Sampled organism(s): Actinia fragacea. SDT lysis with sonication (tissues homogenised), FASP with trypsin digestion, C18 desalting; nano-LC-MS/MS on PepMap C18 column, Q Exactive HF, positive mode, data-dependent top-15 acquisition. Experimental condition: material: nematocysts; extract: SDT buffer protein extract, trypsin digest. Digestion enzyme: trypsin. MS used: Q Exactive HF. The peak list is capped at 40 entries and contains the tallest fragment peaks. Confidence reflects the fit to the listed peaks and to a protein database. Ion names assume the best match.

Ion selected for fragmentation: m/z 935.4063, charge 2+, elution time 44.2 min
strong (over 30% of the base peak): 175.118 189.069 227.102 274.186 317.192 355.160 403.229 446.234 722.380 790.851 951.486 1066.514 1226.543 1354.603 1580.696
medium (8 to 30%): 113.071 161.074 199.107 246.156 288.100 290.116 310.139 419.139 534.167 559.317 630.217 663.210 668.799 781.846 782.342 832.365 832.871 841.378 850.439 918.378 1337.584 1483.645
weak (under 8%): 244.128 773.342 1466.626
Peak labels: 175.12 y1 +R, 246.16 y2 +A, 317.19 y3 +A, 446.23 y4 +E, 559.32 y5 +L, 722.38 y6 +Y, 850.44 y7 +Q, 951.49 y8 +T, 1066.51 y9 +D, 1226.54 y10 +C[+57.0215], 1354.60 y11 +Q, 1483.65 y12 +E, 1580.70 y13 +P, 790.85 y13++, 841.38 y14++ +T, 189.07 b2 +GM, 290.12 b3 +T, 1337.58 y11-NH3, 668.80 y11-H2O++, 1466.63 y12-NH3, 781.85 y13-H2O++, 782.34 y13-NH3++, 832.37 y14-H2O++, 161.07 a2, 199.11 internal-TP, 227.10 internal-PE, 355.16 internal-PEQ, 630.22 internal-PEQC[+57.0215]D, 832.87 y14-H2O++ 13C
Candidates:
#1 GMTPEQC[+57.0215]DTQYLEAAR, almost certain
Modified residues: carbamidomethylation on C7; Molecular formula: C76H120N22O29S2; Precursor error: -2.8 ppm; Matched intensity: 85%; Bond coverage: 14 of 15; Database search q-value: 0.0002; Protein match: Band 4.1-like protein 1 (LOC116288924, A0A6P8HGD4); Position in protein: 194-209; Measured neutral mass: 1868.798 Da; Stretches of unproven order: G1-M2